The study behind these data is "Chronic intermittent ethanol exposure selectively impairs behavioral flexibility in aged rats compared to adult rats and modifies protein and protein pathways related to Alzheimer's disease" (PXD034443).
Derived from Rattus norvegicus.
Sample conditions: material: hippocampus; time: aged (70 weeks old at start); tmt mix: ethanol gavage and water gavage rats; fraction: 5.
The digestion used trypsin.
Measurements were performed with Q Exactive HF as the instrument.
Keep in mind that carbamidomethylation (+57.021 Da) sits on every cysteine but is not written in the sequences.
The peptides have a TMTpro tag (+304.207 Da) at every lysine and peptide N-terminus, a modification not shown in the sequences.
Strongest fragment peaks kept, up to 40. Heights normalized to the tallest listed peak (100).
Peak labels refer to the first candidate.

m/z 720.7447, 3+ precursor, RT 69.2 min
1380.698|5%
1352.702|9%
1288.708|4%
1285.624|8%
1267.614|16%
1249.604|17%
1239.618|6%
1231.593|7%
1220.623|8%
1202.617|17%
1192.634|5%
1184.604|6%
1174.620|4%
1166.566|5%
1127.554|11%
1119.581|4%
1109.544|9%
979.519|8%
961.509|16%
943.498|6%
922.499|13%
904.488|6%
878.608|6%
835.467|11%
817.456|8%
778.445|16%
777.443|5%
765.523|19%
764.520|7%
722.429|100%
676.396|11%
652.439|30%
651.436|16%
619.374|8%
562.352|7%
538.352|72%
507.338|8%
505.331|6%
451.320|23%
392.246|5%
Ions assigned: 451.320 = y1, 538.352 = y2, 651.436 = y3, 764.520 = y4, 392.246 = b1, 505.331 = b2, 562.352 = b3, 619.374 = b4, 676.396 = b5, 777.443 = b6
Proposed peptides:
* SLGGGTGSGM[Oxidation]GTLLISK (0.99)
Modified residues: oxidation on M10
Chemical formula: C80[13C]14H164N20[15N]4O30S
Mass error: +0.3 ppm
Share of listed intensity explained: 29%
Specificity: one end was not made by the enzyme